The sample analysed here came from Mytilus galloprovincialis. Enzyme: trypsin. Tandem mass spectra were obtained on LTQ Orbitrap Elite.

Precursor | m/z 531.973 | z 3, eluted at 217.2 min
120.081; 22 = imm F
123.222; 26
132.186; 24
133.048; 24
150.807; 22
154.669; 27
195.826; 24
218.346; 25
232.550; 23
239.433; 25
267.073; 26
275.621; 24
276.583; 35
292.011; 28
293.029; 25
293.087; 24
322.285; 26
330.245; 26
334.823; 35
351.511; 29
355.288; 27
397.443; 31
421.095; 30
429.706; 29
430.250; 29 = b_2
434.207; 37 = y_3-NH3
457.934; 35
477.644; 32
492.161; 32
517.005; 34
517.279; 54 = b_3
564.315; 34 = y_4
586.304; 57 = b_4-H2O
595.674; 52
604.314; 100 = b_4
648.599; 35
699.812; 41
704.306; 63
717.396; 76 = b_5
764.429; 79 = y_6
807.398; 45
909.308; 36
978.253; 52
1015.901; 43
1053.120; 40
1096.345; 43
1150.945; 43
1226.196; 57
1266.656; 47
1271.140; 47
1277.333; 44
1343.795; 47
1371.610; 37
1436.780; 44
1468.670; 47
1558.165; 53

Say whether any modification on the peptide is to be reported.
Yes. Reportable: a TMT 6/10/11-plex tag on the N-terminus.

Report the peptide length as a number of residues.
Residues: 12.

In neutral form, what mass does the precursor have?
The expression (m/z − 1.00728) × 3 evaluates to 1592.897 Da.

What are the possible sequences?
[TMT6plex]-EASSLLSLLFER
Confidence: very high

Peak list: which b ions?
b2, b3, b4 and b5.

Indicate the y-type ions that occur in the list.
y4 and y6.

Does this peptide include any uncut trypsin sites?
None.